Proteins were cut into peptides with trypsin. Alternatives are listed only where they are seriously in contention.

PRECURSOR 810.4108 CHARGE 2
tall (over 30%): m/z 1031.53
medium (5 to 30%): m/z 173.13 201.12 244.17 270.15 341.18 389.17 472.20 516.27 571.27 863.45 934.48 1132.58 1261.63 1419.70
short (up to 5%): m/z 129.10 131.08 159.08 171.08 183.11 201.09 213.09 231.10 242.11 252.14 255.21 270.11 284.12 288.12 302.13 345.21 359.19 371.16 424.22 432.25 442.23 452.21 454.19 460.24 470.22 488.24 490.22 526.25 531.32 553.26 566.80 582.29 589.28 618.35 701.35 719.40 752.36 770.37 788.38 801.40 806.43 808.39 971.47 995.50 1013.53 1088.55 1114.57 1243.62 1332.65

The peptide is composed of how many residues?
Residue count: 17.

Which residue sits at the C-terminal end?
K (lysine).

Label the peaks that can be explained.
244.17 -> y2 +PK, 345.21 -> y3 +T, 432.25 -> y4 +S, 531.32 -> y5 +V, 618.35 -> y6 +S, 719.40 -> y7 +T, 806.43 -> y8 +S, 863.45 -> y9 +G, 934.48 -> y10 +A, 1031.53 -> y11 +P, 516.27 -> y11(2+), 1132.58 -> y12 +T, 566.80 -> y12(2+), 1261.63 -> y13 +E, 1419.70 -> y15 +SA, 201.12 -> b2 +VT, 359.19 -> b4 +SA, 488.24 -> b5 +E, 589.28 -> b6 +T, 129.10 -> y1-H2O, 1013.53 -> y11-H2O, 1114.57 -> y12-H2O, 1243.62 -> y13-H2O, 701.35 -> y15-H2O(2+), 752.36 -> y16-NH3(2+), 183.11 -> b2-H2O, 270.15 -> b3-H2O, 341.18 -> b4-H2O, 470.22 -> b5-H2O, 571.27 -> b6-H2O, 173.13 -> a2, 460.24 -> a5, 801.40 -> p-H2O(2+), 131.08 -> SA-CO internal, 159.08 -> SA internal, 201.09 -> AE internal, 213.09 -> ET-H2O internal, 231.10 -> ET internal, 270.11 -> SAE-H2O internal, 284.12 -> AET-H2O internal, 288.12 -> SAE internal, 302.13 -> AET internal, 389.17 -> TSAE internal

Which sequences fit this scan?
1. VTSAETPAGSTSVSTPK (firm)

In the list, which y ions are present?
y2, y3, y4, y5, y6, y7, y8, y9, y10, y11, y12, y13 and y15.